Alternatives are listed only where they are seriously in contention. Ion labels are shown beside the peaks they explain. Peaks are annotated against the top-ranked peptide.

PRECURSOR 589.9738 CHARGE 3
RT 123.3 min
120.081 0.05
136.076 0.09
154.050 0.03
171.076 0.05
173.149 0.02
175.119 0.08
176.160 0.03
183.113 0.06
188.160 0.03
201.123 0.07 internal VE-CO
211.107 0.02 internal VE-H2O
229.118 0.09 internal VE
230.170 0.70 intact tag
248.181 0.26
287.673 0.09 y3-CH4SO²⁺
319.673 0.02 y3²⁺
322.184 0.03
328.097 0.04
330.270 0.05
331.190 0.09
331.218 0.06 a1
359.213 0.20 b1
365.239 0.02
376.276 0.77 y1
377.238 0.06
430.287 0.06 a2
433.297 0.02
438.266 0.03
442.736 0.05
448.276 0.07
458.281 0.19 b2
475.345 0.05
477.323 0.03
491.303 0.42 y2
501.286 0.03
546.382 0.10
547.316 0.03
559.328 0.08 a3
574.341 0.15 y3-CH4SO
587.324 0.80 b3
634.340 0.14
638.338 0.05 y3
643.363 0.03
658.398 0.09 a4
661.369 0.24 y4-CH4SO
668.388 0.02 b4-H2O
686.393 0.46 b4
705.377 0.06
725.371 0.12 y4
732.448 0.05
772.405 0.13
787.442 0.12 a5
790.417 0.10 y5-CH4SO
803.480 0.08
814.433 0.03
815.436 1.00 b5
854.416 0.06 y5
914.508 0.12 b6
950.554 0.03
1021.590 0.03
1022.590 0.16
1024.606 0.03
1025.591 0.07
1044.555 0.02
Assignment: [TMT6plex]-EVEVEVESM[Oxidation]DK[TMT6plex]
Posterior probability: 99%
Could also be: none close
PTMs: a TMT 6/10/11-plex tag on the N-terminus, oxidation on M9 and a TMT 6/10/11-plex tag on K11
Elemental formula: C69[13C]8H128N14[15N]2O28S
Calculated mass: 1766.9014 Da
Share of listed intensity explained: 73%
Backbone bonds with an ion: 10 of 10
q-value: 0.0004
Source protein: Staphylococcal nuclease domain-containing protein 1 (SND1, Q7KZF4)
Protein's organism: Homo sapiens
Order not fixed by the main ion series: none

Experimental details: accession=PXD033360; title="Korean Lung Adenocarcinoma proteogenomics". Taxon: Homo sapiens. Sample details: material: lung tissue; clinical group: never-smoker lung adenocarcinoma without EGFR or ALK alteration; extract: tryptic peptides, high-pH reversed-phase fraction, global proteome; fraction: 8. Proteins were subjected to digestion with trypsin. MS instrument: Q Exactive | fragmentation: HCD.